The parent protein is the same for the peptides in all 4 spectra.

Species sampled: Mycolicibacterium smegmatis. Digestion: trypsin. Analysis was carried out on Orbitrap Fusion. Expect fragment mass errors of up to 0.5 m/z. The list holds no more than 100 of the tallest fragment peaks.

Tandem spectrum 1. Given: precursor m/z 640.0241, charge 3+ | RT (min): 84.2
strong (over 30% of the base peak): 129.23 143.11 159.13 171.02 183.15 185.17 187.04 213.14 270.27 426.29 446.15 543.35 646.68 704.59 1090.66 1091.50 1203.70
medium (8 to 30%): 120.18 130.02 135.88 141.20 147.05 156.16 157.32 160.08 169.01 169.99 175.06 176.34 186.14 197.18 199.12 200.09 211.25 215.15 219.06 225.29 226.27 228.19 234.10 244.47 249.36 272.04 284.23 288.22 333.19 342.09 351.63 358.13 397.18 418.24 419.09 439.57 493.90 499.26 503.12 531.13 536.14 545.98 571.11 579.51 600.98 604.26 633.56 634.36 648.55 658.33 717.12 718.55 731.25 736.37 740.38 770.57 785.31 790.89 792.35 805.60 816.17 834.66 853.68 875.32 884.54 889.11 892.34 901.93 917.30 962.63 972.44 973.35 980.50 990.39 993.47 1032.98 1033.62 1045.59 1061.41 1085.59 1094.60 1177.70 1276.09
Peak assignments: 147.05 y1 +K, 1033.62 y9, 1090.66 y10 +G, 545.98 y10++, 1203.70 y11 +I, 704.59 y13++ +GF, 171.02 b2 +AV, 270.27 b3 +V, 1045.59 b11, 129.23 y1-H2O, 143.11 a2, 634.36 p-H2O+++, 120.18 immonium F, 1091.50 y10 13C
Putative IDs:
#1 AVVIGAGFIGC(+57.02)EVAASLRK (secure, 99%)

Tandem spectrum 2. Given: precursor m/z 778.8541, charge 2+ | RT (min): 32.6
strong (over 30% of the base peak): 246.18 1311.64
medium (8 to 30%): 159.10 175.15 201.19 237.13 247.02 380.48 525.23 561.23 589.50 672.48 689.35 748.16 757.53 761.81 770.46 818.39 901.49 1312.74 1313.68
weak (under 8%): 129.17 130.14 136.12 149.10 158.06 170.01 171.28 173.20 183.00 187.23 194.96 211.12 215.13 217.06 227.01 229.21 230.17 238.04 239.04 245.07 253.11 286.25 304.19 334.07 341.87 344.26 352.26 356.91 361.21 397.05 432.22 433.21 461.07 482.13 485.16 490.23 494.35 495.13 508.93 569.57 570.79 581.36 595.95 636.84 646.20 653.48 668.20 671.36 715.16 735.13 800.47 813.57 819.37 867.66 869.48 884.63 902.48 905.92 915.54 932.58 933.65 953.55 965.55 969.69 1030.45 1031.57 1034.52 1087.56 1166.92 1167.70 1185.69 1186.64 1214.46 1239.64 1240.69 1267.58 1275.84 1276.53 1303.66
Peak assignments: 175.15 y1 +R, 246.18 y2 +A, 361.21 y3 +D, 490.23 y4 +E, 589.50 y10++, 1311.64 b11, 229.21 y2-NH3, 344.26 y3-NH3, 813.57 y7-NH3, 1031.57 y9-NH3, 237.13 a2, 352.26 a3, 380.48 y6++ or b3, 525.23 y9++ or b9-H2O++, 136.12 immonium Y, 1312.74 b11 13C
Putative IDs:
#1 TYDESMALREDAR (secure, 99%)

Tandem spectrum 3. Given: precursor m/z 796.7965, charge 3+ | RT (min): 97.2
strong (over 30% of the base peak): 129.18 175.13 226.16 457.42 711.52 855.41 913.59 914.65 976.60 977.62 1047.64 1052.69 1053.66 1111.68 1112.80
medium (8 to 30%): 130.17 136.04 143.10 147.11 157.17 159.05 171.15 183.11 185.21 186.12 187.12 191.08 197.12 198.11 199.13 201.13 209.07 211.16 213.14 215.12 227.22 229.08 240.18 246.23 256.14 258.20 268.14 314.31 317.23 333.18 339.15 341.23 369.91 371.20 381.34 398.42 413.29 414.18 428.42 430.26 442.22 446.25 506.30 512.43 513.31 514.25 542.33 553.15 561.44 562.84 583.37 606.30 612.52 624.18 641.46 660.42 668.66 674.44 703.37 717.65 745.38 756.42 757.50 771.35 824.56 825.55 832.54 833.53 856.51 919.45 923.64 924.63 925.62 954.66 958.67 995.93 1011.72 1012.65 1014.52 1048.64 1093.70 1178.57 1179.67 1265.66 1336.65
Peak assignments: 147.11 y1 +K, 333.18 y3 +GE, 446.25 y4 +L, 703.37 y7 +ASV, 913.59 y9 +PL, 457.42 y9++, 1014.52 y10 +T, 1111.68 y11 +P, 398.42 b4, 513.31 b5 +D, 711.52 b7 +VV, 824.56 b8 +L, 923.64 b9 +V, 1052.69 b10 +E, 129.18 y1-H2O, 258.20 y2-H2O, 825.55 b8 13C, 924.63 b9 13C, 1053.66 b10 13C, 1112.80 y11 13C
Putative IDs:
#1 KLGVDVVLVEPQPTPLASVLGEK (secure, 99%)

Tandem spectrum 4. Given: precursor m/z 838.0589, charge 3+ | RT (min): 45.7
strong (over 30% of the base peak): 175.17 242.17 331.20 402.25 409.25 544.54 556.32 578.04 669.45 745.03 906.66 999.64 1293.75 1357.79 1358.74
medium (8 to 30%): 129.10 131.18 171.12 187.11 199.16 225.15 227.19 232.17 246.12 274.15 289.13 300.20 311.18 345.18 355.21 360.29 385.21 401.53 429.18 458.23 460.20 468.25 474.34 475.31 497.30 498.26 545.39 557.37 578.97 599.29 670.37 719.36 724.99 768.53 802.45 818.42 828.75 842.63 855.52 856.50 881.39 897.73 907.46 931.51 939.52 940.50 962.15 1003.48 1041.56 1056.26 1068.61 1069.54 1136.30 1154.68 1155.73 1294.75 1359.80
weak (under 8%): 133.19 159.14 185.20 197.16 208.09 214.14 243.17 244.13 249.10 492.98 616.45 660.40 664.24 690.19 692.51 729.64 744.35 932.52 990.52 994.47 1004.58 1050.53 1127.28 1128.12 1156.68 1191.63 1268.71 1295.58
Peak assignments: 360.29 y3 +GRK, 475.31 y4 +D, 719.36 y6 +ED, 818.42 y7 +V, 931.51 y8 +I, 1068.61 y9 +H, 1268.71 y11 +TV, 692.51 y12++ +D, 906.66 y16++, 999.64 y18++ +GE, 1056.26 y19++ +L, 1136.30 y20++ +C(+57.02), 242.17 b2 +IQ, 402.25 b3 +C(+57.02), 458.23 y4-NH3, 1050.53 y9-H2O, 990.52 y18-H2O++, 225.15 b2-NH3, 385.21 b3-NH3, 497.30 b4-H2O, 664.24 b12-H2O++, 214.14 a2, 897.73 b16++ or y16-H2O++, 962.15 b17++ or y17-H2O++, 932.52 y8 13C, 1069.54 y9 13C
Putative IDs:
#1 IQC(+57.02)LGEPESDDTVHIVEDDGRK (secure, 99%)

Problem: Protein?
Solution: FAD-dependent pyridine nucleotide-disulfide oxidoreductase (MSMEI_1381, I7G5J6).

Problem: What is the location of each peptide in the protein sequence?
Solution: TYDESMALREDAR (132-144), AVVIGAGFIGCEVAASLRK (149-167), KLGVDVVLVEPQPTPLASVLGEK (167-189), IQCLGEPESDDTVHIVEDDGRK (332-353).

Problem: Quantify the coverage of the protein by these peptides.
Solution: 76 of 395 residues; coverage 19%.